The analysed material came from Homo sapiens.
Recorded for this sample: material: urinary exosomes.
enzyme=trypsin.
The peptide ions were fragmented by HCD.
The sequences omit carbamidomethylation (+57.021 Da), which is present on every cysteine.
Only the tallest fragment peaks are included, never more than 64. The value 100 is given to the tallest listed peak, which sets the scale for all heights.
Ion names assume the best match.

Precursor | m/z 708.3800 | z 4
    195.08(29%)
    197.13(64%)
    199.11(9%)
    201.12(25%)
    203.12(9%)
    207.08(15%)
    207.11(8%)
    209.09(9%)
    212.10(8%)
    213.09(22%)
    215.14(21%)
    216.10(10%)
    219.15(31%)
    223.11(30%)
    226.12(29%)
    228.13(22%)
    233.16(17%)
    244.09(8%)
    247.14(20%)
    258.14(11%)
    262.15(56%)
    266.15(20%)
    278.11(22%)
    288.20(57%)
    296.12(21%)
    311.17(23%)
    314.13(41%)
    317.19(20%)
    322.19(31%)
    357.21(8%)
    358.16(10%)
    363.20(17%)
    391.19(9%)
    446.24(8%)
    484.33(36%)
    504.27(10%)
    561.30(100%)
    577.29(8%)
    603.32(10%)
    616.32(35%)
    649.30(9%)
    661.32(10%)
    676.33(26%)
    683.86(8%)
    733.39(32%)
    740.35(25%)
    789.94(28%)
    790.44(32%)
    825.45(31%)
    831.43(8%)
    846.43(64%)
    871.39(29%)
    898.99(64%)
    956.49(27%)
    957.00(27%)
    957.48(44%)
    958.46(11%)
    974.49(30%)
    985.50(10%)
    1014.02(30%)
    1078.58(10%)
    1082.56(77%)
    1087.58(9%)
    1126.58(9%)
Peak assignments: 197.13 is b2; 212.10 is int(GPG); 258.14 is int(GLS); 266.15 is int(PPA); 311.17 is int(PVN); 317.19 is y3; 363.20 is int(PPAP); 446.24 is y4; 661.32 is y6; 683.86 is y13 2+; 733.39 is y14 2+; 789.94 is y15 2+; 790.44 is y15 2+ 13C; 825.45 is y16 2+; 831.43 is y8; 898.99 is y17 2+; 985.50 is y10; 1014.02 is y19 2+; 1082.56 is y11; 1126.58 is y21-NH3 2+
Best hit: VPPAPVNKDDFALVQRPGPGLSQEAAR selected as M+1
Match confidence: probable, 90%
Competing matches: n/a
Formula: C125H201N37O38
Intensity explained: 32%
Protein match: Coiled-coil and C2 domain-containing protein 1A (CC2D1A, Q6P1N0)
Protein positions: 548-574
Species: Homo sapiens
Order taken from the database: V1-P2, P3-K8, Q15-R16, G18-P19, G20-L21, S22-Q23, A25-R27